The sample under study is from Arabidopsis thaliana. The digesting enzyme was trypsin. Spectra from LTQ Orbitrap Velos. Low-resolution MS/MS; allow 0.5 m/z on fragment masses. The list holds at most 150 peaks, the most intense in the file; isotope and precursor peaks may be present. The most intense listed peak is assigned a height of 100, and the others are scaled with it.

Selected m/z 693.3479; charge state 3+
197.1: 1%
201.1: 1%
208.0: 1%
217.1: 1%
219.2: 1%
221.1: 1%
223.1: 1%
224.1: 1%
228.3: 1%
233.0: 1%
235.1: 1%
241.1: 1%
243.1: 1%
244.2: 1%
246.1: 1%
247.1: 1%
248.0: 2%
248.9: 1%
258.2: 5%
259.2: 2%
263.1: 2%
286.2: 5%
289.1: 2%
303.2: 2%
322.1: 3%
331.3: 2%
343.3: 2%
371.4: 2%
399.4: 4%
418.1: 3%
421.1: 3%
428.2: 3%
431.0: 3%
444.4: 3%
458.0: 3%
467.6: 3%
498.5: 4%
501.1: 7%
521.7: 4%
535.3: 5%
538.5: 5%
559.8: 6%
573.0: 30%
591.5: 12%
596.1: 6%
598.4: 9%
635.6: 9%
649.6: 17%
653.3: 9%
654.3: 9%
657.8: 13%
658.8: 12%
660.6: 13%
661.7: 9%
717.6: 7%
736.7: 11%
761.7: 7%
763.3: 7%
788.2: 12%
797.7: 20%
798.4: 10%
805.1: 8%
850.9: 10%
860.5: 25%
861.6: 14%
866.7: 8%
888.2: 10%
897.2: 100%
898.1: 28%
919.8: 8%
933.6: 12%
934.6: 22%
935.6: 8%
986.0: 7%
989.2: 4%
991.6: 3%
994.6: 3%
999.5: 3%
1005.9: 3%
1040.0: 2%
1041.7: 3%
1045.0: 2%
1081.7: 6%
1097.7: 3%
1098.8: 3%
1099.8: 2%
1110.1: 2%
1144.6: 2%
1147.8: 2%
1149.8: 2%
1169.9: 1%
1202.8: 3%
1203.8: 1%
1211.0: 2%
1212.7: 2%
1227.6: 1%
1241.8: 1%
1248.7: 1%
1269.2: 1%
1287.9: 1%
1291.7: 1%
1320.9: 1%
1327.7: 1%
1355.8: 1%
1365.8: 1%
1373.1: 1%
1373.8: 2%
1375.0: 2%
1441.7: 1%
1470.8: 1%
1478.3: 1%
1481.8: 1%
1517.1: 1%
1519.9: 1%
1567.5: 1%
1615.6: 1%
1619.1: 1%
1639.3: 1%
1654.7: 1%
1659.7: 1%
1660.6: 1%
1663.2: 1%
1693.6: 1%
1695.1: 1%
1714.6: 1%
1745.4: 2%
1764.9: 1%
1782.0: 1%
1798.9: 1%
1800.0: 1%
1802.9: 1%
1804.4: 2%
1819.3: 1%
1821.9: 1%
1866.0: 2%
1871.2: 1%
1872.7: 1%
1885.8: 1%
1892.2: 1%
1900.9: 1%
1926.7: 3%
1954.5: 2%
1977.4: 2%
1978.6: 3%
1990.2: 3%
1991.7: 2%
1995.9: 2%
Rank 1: [+26.0157]-VC[+57.0215]PSHVLDFHPGDAFVVR (good, 85%)
PTMs: an acetaldehyde adduct on the N-terminus and carbamidomethylation on C2
Mass error: +0.7 ppm
Bond coverage: 9 of 17
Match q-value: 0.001
Measured neutral mass: 2077.022 Da
Stretches of unproven order: V1-C2, P3-S4, V6-D8, G12-D13, A14-V17
Assigned peaks:
591.5 → y5
763.3 → y7
860.5 → y8
431.0 → y8^2
573.0 → y10^2
736.7 → y13^2
805.1 → y14^2
897.2 → y16^2
598.4 → y16^3
286.2 → b2
934.6 → b8
1081.7 → b9
635.6 → b17^3
888.2 → y16-18^2
649.6 → b11-18^2
258.2 → a2
861.6 → y8 13C
935.6 → b8 13C